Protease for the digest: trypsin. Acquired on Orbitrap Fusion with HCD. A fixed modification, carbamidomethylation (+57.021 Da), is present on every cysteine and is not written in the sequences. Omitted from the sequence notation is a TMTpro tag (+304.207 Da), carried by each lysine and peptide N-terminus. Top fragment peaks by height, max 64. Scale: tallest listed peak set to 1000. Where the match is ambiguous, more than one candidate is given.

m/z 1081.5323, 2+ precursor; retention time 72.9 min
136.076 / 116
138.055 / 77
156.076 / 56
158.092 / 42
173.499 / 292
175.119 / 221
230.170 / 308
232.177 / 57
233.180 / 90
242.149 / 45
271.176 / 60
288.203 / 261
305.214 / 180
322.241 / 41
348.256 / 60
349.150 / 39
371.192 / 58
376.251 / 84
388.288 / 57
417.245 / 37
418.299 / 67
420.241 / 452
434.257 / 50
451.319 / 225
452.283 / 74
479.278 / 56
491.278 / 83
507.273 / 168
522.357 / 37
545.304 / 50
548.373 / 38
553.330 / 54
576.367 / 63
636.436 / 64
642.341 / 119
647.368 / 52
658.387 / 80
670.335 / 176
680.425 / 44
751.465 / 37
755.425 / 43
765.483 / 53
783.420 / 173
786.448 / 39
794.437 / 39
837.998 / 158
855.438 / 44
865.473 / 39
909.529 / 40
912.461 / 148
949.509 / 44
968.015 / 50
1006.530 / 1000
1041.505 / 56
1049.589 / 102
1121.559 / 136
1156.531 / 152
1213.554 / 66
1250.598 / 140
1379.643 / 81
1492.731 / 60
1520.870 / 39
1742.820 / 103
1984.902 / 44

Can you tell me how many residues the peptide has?
Peptide length = 15 residues.

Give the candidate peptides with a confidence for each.
1. DSYLEEDGYQLQELR: very strong

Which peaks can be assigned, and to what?
  175.12 y1
  288.20 y2
  417.25 y3
  545.30 y4
  658.39 y5
  786.45 y6
  949.51 y7
  1006.53 y8
  1121.56 y9
  1250.60 y10
  1379.64 y11
  1492.73 y12
  1742.82 y14
  420.24 b1
  507.27 b2
  670.34 b3
  783.42 b4
  912.46 b5
  1041.51 b6
  1156.53 b7
  1213.55 b8
  158.09 y1-NH3
  271.18 y2-NH3
  479.28 a2
  642.34 a3
  755.43 a4
  242.15 int QL
  349.15 int GYQ
  371.19 int LQE
  136.08 imm. Y
  305.21 intact tag